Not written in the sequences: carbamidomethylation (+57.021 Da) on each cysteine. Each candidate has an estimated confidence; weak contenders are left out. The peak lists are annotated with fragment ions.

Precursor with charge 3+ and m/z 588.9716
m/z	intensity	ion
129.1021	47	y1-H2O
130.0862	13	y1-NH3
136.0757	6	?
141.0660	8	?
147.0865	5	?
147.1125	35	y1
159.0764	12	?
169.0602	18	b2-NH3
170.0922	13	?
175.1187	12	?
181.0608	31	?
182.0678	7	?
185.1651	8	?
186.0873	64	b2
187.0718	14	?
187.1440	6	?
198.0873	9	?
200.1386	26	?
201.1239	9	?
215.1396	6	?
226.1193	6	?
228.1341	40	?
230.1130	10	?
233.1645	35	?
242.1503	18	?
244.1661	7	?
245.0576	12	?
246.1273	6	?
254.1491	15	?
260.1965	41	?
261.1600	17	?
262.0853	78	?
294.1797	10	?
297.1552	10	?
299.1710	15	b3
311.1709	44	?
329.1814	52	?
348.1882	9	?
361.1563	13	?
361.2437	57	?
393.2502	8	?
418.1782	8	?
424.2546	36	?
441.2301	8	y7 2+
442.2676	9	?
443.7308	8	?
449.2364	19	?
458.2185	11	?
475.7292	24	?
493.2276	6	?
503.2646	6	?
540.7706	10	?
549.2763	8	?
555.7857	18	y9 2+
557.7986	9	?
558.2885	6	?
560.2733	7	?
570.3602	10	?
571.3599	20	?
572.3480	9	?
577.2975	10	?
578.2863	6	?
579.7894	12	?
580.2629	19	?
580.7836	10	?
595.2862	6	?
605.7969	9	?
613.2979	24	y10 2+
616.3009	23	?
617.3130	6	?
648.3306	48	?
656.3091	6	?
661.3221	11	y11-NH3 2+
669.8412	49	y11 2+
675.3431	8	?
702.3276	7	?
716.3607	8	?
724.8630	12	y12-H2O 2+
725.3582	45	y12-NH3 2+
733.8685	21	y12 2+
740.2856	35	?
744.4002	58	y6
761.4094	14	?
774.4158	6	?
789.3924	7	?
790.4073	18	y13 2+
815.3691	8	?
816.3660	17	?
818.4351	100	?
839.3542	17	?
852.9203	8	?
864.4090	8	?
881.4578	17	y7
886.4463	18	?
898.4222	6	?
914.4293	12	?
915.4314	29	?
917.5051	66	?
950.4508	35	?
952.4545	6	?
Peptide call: ANIQLDTQHPESQRK
Estimated confidence: firm, 99%
PTMs: none
Monoisotopic mass: 1763.8915 Da
Precursor error: +0.9 ppm
Share of listed intensity explained: 25%
Order not shown by the fragments: A1-N2, T7-Q8, P10-R14

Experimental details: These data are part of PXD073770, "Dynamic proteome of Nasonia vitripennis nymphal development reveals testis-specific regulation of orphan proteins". The sample derives from Nasonia vitripennis. Protein cleavage by trypsin. Note that the instrument was Q Exactive HF.